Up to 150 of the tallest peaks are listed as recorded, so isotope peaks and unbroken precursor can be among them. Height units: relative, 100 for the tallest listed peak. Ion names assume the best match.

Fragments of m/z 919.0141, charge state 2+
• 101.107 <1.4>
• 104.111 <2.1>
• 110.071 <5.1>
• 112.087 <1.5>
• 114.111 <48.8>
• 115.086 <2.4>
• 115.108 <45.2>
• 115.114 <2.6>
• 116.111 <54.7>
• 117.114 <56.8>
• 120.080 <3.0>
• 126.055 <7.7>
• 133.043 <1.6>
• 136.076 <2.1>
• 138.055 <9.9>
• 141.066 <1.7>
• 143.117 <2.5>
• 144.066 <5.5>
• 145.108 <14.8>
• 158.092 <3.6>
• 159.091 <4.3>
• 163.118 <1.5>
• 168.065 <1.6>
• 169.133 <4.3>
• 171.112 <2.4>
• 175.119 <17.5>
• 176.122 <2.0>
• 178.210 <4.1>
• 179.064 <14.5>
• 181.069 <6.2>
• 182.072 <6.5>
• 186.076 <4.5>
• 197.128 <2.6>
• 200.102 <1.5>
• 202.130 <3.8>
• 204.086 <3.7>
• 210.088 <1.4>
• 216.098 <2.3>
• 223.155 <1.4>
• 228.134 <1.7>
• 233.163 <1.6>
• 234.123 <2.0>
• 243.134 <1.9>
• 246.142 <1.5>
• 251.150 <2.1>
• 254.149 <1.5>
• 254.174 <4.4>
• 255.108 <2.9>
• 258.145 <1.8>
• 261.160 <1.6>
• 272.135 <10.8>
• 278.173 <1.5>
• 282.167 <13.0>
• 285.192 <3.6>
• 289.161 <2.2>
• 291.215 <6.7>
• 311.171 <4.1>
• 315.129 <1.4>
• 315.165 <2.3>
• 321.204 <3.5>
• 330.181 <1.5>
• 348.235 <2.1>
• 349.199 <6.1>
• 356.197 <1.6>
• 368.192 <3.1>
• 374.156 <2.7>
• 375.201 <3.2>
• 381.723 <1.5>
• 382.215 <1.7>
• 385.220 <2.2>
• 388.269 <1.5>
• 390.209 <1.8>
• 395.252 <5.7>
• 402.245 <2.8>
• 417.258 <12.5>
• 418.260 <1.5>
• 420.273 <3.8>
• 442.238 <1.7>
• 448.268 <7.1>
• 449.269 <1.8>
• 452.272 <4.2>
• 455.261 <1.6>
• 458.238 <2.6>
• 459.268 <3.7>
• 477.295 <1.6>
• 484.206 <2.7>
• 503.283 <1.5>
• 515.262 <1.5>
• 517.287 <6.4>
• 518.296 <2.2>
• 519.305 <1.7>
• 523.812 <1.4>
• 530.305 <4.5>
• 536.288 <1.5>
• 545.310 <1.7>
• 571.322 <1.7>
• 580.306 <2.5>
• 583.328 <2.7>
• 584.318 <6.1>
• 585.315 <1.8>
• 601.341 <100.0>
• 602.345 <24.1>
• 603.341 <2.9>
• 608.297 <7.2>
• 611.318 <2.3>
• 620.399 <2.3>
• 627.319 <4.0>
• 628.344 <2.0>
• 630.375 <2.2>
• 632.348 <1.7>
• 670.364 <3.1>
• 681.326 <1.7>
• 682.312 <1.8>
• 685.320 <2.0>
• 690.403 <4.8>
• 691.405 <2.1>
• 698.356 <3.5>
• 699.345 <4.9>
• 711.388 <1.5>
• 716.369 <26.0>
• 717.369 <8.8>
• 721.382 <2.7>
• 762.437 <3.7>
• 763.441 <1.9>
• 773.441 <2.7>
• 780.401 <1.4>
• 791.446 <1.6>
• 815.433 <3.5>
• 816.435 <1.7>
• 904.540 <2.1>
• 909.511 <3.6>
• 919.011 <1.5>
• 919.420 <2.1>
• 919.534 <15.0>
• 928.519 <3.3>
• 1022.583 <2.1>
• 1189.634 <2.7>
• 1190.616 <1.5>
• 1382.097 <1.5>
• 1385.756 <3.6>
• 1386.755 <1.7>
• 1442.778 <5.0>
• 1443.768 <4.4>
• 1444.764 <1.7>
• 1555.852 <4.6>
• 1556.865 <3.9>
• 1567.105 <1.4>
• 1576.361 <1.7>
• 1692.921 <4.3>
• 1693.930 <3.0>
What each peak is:
y1 +R: 175.119
y2 +N: 289.161
y3 +I: 402.245
y4 +G: 459.268
y5 +A: 530.305
y6 +A: 601.341
y7 +N(deam): 716.369
y8 +V: 815.433
y9 +L: 928.519
y11 +NF: 1189.634
y13 +PV: 1385.756
y14 +G: 1442.778
y15 +L: 1555.852
b1 +(itraq4)-H: 282.167
b2 +L: 395.252
b3 +G: 452.272
b6 +PVN: 762.437
b7 +F: 909.511
b8 +L: 1022.583
y1-17: 158.092
y2-17: 272.135
y3-17: 385.220
y4-17: 442.238
y6-17: 584.318
y7-17: 699.345
b5-18: 630.375
b8-17(2+): 503.283
a1: 254.174
precursor(2+): 919.011
int LG-28: 143.117
int PV-28: 169.133
int LG: 171.112
int PV: 197.128
int AAG: 200.102
int IN: 228.134
int FL-28: 233.163
int GPV: 254.149
int FL: 261.160
int PVN: 311.171
int N(deam)AAG: 315.129
int GPVN: 368.192
int NFL: 375.201
int PVNF: 458.238
int PVNFL: 571.322
H immonium: 110.071
R-17 immonium: 112.087
F immonium: 120.080
intact tag: 145.108
reporter ion: 114.111
reporter ion: 115.108
reporter ion: 115.114
reporter ion: 116.111
reporter ion: 117.114
y1 isotope: 176.122
y6 isotope: 602.345
y7 isotope: 717.369
b6 isotope: 763.441
y8 isotope: 816.435
y13 isotope: 1386.755
y15 isotope: 1556.865
Candidate: (itraq4)-HLGPVNFLVN(deam)AAGINR [secure]
Mods: an iTRAQ 4-plex tag on the N-terminus and deamidation on N10
Share of listed intensity explained: 66%
Bonds covered: 14 of 15
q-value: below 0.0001
Source protein: 3-oxoacyl-[acyl-carrier-protein] reductase (Cbr4, Q91VT4)
Protein positions: 73-88
Species: Mus musculus

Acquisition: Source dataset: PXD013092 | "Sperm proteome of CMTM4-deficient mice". Sample organism: Mus musculus. Recorded for this sample: material: sperm; itraq mix: Cmtm4 knockout and wild type. Protease used: trypsin. Which instrument? Q Exactive.